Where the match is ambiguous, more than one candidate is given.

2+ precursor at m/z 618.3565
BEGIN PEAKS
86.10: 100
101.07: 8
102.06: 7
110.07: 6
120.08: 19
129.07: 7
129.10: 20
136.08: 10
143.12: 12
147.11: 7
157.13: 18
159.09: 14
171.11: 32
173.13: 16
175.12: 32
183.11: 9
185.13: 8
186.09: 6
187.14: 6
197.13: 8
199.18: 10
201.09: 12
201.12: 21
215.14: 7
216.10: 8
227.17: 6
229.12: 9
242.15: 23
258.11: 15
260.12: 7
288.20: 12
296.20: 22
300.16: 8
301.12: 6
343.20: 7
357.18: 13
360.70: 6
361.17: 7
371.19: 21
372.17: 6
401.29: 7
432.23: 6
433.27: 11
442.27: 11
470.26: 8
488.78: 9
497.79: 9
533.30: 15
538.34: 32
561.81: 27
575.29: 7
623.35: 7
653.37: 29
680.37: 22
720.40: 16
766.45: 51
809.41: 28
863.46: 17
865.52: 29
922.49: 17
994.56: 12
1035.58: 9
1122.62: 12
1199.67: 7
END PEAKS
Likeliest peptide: LGAEVIDHLLR 0.99
Elemental formula: C55H94N16O16 | Error: -4.0 ppm | Bonds covered: 10 of 10 | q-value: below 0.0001 | Residues the ladder does not order: none
Assigned peaks: 86.10: Imm-L/I | 101.07: internal GA-CO | 102.06: Imm-E | 110.07: Imm-H | 129.07: internal GA | 143.12: a2 | 171.11: b2 | 175.12: y1 | 199.18: internal LL-CO | 201.09: internal AE | 201.12: internal EV-CO | 227.17: internal LL | 229.12: internal EV | 242.15: b3 | 258.11: internal GAE | 288.20: y2 | 300.16: internal AEV | 357.18: internal GAEV | 371.19: b4 | 401.29: y3 | 433.27: y7++ | 442.27: a5 | 470.26: b5 | 488.78: y8-H2O++ | 497.79: y8++ | 533.30: y9++ | 538.34: y4 | 561.81: y10++ | 653.37: y5 | 766.45: y6 | 865.52: y7 | 994.56: y8 | 1122.62: y10

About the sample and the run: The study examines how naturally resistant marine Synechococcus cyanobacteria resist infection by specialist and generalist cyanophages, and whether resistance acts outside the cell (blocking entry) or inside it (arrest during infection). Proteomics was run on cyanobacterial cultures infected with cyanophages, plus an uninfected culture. Sample details: organism: Synechococcus; treatment: cyanophage infection. The proteins were cleaved with trypsin. Mass spectrometer Q Exactive, fragmentation HCD.